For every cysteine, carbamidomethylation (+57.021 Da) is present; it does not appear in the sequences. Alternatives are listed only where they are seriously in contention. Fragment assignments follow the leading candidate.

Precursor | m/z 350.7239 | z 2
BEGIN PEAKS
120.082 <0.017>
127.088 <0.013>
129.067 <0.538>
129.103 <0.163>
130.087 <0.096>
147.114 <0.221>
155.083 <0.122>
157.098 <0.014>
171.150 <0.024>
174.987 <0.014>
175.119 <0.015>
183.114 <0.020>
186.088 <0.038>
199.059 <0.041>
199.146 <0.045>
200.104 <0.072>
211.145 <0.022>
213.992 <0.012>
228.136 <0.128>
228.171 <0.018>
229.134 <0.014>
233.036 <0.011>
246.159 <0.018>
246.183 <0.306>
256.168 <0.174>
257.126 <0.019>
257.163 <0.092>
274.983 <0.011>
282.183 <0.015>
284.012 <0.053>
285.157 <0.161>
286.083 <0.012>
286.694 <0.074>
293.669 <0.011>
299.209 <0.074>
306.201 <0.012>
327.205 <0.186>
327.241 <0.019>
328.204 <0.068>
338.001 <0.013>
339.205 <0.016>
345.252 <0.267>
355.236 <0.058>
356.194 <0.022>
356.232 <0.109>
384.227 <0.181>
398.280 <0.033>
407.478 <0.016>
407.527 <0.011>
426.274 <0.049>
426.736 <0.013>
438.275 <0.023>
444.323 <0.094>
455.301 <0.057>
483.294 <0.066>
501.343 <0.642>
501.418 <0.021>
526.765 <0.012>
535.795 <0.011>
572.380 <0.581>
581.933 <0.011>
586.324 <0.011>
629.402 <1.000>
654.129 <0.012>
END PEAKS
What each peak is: 147.114 -> y1 +K | 246.183 -> y2 +V | 345.252 -> y3 +V | 444.323 -> y4 +V | 501.343 -> y5 +G | 572.380 -> y6 +A | 286.694 -> y6^2 | 629.402 -> y7 +G | 129.067 -> b2 +AG | 200.104 -> b3 +A | 257.126 -> b4 +G | 356.194 -> b5 +V | 129.103 -> y1-H2O | 130.087 -> y1-NH3 | 228.171 -> y2-H2O | 327.241 -> y3-H2O | 157.098 -> internal-GV | 171.150 -> internal-VV-CO | 186.088 -> internal-GAG | 199.146 -> internal-VV | 228.136 -> internal-AGV | 256.168 -> internal-GVV | 285.157 -> internal-GAGV | 327.205 -> internal-AGVV | 355.236 -> internal-GVVV
Proposed peptide: AGAGVVVK (99%)
PTMs: none
Monoisotopic mass: 699.4279 Da
Mass error: +7.6 ppm
Explained intensity: 79%
Bonds covered: 7 of 7
Protein: Cadherin-related family member 5 (CDHR5, Q9HBB8)
Position in protein: 367-374
Protein's organism: Homo sapiens
Measured neutral mass: 699.433 Da
Residues the ladder does not order: none

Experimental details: The sample analysed here came from Homo sapiens. The fragments were produced by HCD.